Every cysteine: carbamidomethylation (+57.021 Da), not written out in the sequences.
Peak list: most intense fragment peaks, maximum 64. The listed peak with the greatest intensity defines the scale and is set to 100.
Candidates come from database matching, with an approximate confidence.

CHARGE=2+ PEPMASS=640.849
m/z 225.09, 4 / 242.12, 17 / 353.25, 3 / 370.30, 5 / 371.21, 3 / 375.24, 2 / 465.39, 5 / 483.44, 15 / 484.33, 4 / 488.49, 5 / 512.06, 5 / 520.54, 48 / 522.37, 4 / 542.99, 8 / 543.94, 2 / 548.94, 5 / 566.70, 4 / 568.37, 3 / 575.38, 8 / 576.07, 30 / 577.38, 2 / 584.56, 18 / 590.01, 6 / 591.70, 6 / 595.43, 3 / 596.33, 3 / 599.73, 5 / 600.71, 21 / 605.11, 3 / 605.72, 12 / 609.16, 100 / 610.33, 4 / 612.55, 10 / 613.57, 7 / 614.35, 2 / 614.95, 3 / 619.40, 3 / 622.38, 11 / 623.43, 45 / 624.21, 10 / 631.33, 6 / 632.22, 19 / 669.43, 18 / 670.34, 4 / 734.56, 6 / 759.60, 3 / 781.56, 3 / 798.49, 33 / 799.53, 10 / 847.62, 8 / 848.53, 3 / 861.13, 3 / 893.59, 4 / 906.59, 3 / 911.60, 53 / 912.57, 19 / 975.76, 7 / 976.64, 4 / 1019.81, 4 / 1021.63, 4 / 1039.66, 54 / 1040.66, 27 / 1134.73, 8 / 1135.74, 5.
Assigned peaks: {"1039.66": "y8", "911.60": "y7", "520.54": "y8++", "798.49": "y6", "1040.66": "y8 M+1", "632.22": "prec-H2O++", "912.57": "y7 M+1", "584.56": "y9++", "669.43": "y5", "242.12": "b2", "483.44": "b4", "799.53": "y6 M+1", "612.55": "b5", "1134.73": "b9", "465.39": "b4-H2O", "370.30": "b3", "1135.74": "b9 M+1", "893.59": "y7-H2O", "1019.81": "b8", "522.37": "y4", "670.34": "y5 M+1", "1021.63": "y8-H2O", "484.33": "b4 M+1", "595.43": "b5-NH3", "906.59": "b7", "353.25": "b3-NH3", "759.60": "b6", "375.24": "y3"}
Best candidate: IQKLEFM(ox)LDK (99%)
Modified residues: oxidation on M7 | Monoisotopic mass: 1279.6846 Da | Share of listed intensity explained: 53% | Backbone bonds with an ion: 9 of 9 | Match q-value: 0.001 | Protein's organism: Mus musculus | Precursor neutral mass: 1279.683 Da

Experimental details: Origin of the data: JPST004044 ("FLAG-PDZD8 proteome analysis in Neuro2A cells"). The sample material stems from Mus musculus. The sample: strain: Neuro2A; material: cells; extract: FLAG immunoprecipitate. Proteins were digested with trypsin. Analysis was carried out on LTQ Orbitrap. Fragment masses are of low resolution, good to about 0.5 m/z.